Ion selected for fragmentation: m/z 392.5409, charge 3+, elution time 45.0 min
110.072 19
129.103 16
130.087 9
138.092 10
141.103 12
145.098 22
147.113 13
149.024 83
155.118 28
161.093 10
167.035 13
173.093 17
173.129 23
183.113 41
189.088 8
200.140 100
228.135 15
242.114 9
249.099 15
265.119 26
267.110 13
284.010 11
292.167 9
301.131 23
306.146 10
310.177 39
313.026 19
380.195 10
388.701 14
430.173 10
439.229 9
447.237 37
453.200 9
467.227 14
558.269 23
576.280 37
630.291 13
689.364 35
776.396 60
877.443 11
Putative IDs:
#1 NLATSLEHYK (0.99)
Formula: C52H82N14O17
Calculated monoisotopic mass: 1174.5982 Da
Mass error: +2.2 ppm
Share of listed intensity explained: 66%
Organism: Homo sapiens
Observed mass: 1174.601 Da
Peak annotations: y1+ 147.113, y2+ 310.177, y3+ 447.237, y4+ 576.280, y5+ 689.364, y6+ 776.396, y6++ 388.701, y7+ 877.443, y7++ 439.229, b2+ 228.135, y1-H2O+ 129.103, y1-NH3+ 130.087, y2-H2O+ 292.167, y4-H2O+ 558.269, a2+ 200.140, internal-AT-CO 145.098, internal-TS-CO 161.093, internal-AT 173.093, internal-TS 189.088, internal-EH-H2O 249.099, internal-EH 267.110, internal-HY 301.131, internal-LEH 380.195, internal-EHY 430.173, internal-SLEH 467.227, immonium H 110.072

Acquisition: Sample species: Homo sapiens. The spectra were recorded with HCD fragmentation.